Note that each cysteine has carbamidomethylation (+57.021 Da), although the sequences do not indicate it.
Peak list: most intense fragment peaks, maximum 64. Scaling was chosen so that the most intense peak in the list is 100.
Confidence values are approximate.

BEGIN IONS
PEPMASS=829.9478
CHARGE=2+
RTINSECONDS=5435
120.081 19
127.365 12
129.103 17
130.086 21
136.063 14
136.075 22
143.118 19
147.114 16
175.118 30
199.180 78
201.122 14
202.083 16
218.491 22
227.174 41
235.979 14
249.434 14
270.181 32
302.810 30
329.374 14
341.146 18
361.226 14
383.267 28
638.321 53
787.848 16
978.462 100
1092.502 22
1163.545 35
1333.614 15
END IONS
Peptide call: LIVGLANPGADYAQTR - 90%
Modifications: none; Error: +1.4 ppm; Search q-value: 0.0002; From protein: Peptidyl-tRNA hydrolase (pth, B4EVR1)
Peak labels: Y immonium 136.08; y1 175.12; a2 199.18; b2 227.17; internal-IVG 270.18; internal-PGAD 341.15; b4 383.27; y5 638.32; y9 978.46; y10 1092.50; y11 1163.55

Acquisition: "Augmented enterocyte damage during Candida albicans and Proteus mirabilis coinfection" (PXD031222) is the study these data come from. Organisms in this study: Candida albicans and Proteus mirabilis HI4320. Recorded for this sample: strain: HI4320; medium: KBM cell culture medium; treatment: none (unconditioned medium); time: 5 h. Digestion of the proteins employed trypsin. The instrument in this experiment was Q Exactive HF.